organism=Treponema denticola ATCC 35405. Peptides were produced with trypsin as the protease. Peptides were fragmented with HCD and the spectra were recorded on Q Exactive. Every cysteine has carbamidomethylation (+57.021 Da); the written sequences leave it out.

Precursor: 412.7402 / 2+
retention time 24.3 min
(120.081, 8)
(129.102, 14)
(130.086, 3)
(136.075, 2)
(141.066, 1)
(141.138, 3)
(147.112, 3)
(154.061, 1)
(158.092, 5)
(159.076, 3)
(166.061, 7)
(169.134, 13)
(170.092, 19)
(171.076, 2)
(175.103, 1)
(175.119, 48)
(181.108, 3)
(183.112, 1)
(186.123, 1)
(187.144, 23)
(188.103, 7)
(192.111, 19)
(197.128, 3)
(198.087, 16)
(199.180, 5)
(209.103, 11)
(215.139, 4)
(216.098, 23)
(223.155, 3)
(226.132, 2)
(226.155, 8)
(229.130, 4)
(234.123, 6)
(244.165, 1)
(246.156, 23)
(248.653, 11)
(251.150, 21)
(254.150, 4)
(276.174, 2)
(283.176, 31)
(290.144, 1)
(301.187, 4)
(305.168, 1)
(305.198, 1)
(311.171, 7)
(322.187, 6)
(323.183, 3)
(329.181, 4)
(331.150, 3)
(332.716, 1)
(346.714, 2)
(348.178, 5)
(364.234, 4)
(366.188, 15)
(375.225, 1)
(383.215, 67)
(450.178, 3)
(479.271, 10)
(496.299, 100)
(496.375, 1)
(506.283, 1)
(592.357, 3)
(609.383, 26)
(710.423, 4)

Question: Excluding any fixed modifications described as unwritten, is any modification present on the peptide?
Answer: No.

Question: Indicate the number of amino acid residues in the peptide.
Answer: Residue count: 8.

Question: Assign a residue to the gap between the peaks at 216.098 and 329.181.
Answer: gap=113.083; residue=leucine or isoleucine (L/I); residue mass=113.084

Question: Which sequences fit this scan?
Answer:
#1 GGTIIHAR [0.99]

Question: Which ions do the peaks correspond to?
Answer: 141.066 -> internal GT-H2O; 158.092 -> y1-NH3; 159.076 -> internal GT; 175.119 -> y1; 181.108 -> internal HA-CO; 187.144 -> internal TI-CO; 188.103 -> a3; 197.128 -> internal TI-H2O; 198.087 -> b3-H2O; 209.103 -> internal HA; 215.139 -> internal TI; 216.098 -> b3; 223.155 -> internal IH-CO; 229.130 -> y2-NH3; 246.156 -> y2; 248.653 -> y4²⁺; 251.150 -> internal IH; 301.187 -> a4; 305.198 -> y5²⁺; 311.171 -> b4-H2O; 322.187 -> internal IHA; 329.181 -> b4; 346.714 -> y6-H2O²⁺; 364.234 -> internal IIH; 366.188 -> y3-NH3; 375.225 -> y7-H2O²⁺; 383.215 -> y3; 479.271 -> y4-NH3; 496.299 -> y4; 592.357 -> y5-NH3; 609.383 -> y5

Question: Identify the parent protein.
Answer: Regulatory protein, P-II family (TDE_0322, Q73QX1), residues 28 to 35.

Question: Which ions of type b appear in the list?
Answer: b3 and b4.

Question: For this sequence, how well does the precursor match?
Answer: The calculated m/z comes out at 412.7405, for an error of -0.7 ppm.